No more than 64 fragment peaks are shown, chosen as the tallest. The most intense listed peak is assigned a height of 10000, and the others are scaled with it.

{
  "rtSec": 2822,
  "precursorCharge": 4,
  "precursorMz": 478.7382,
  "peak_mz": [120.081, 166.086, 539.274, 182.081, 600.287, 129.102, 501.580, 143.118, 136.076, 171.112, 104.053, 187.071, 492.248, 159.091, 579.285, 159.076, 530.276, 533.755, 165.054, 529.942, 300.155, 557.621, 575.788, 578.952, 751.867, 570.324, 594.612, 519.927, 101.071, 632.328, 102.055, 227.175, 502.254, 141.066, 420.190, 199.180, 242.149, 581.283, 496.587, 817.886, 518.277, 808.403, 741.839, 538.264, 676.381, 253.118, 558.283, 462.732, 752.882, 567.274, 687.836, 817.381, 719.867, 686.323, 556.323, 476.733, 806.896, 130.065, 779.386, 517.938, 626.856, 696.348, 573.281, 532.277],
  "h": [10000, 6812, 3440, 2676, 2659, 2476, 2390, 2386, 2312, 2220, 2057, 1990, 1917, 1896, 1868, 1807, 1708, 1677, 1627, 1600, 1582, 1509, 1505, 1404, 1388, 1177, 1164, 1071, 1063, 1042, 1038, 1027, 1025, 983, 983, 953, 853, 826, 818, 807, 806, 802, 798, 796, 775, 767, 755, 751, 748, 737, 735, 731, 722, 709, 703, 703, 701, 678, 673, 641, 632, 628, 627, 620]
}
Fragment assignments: 166.09 (y1), 581.28 (y4), 686.32 (y10 2+), 806.90 (y12 2+), 538.26 (y12 3+), 600.29 (y14 3+), 171.11 (b2), 300.16 (b3), 496.59 (b12 3+), 808.40 (b13 2+), 539.27 (b13 3+), 741.84 (y11-NH3 2+), 143.12 (a2), 101.07 (imm. Q), 102.06 (imm. E), 104.05 (imm. M), 120.08 (imm. F)
Best match: LGELQKKEEEM[+15.9949]RQMF
Posterior probability: 95%
Mods: oxidation on M11
Mass error: +0.4 ppm
Bonds covered: 8 of 14
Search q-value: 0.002
Neutral mass: 1910.924 Da

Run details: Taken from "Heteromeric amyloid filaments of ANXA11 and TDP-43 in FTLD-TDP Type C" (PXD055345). The sample analysed here came from Homo sapiens. Sample details: material: prefrontal cortex, sarkosyl-insoluble filament extract; clinical group: FTLD-TDP type C; extract: sarkosyl-insoluble, chymotrypsin digest; fraction: 3. Digestion protease: chymotrypsin. The peptide ions were fragmented by HCD; the mass spectrometer was Q Exactive Plus.